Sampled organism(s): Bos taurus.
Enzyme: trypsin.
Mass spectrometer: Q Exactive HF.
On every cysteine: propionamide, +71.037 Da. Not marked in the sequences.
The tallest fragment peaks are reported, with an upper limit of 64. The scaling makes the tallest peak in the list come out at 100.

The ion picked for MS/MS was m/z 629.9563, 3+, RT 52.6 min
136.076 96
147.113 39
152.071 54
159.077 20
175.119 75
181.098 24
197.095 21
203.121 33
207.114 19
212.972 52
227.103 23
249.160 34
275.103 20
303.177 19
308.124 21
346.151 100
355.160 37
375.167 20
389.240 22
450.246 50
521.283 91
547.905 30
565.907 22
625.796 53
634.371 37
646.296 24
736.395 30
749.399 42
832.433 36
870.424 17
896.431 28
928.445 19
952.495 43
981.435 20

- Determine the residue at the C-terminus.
  R, arginine.

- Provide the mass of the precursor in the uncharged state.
  1886.847 Da, which is the difference m/z − 1.00728 multiplied by 3.

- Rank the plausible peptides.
  ASFSSASPEQM[Oxidation]DLAFQR (confident)

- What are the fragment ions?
  b_2 at 159.08; y_1 at 175.12; y_2 at 303.18; int PEQ at 355.16; b_4-H2O at 375.17; y_3 at 450.25; y_4 at 521.28; y_10^2 at 625.80; y_5 at 634.37; y_6 at 749.40; y_7-CH4SO at 832.43; y_7 at 896.43

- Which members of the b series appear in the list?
  b2.

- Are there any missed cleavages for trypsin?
  None.

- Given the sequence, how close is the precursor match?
  Taking 629.9562 as the calculated m/z, the error equals +0.1 ppm.